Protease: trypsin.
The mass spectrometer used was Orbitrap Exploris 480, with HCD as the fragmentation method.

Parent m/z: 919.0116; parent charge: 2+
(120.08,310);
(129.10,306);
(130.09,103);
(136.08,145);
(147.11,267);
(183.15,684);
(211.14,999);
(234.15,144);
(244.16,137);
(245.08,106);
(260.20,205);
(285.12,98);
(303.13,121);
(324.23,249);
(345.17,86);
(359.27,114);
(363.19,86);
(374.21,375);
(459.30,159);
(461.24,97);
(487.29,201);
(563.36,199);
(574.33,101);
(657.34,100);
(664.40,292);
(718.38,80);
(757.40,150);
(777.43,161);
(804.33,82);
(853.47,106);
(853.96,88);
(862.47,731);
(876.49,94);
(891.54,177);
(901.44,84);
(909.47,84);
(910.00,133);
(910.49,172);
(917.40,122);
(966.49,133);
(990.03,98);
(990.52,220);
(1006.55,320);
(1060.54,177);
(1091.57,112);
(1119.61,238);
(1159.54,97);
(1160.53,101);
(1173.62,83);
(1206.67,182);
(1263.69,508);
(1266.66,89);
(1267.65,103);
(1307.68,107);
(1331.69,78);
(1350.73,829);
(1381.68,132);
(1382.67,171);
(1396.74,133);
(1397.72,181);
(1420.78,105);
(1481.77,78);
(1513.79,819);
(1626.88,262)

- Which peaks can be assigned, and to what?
  147.11 [y(1) +K], 260.20 [y(2) +L], 359.27 [y(3) +V], 563.36 [y(5) +GF], 664.40 [y(6) +T], 891.54 [y(8) +NI], 1006.55 [y(9) +D], 1206.67 [y(11) +SL], 1263.69 [y(12) +G], 1350.73 [y(13) +S], 1513.79 [y(14) +Y], 757.40 [y(14)²⁺], 1626.88 [y(15) +I], 862.47 [y(16)²⁺ +P], 211.14 [b(2) +IP], 324.23 [b(3) +I], 487.29 [b(4) +Y], 574.33 [b(5) +S], 718.38 [b(7) +GS], 1060.54 [b(10) +LDN], 1173.62 [b(11) +I], 1331.69 [b(13) +TG], 129.10 [y(1)-H2O], 130.09 [y(1)-NH3], 853.96 [y(16)-NH3²⁺], 183.15 [a(2)], 459.30 [a(4)], 910.00 [precursor-H2O²⁺], 910.49 [precursor-NH3²⁺], 374.21 [int. PIY], 461.24 [int. PIYS], 120.08 [immonium F], 136.08 [immonium Y]

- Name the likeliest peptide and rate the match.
  IPIYSGSLDNITGFVLK (high, 99%)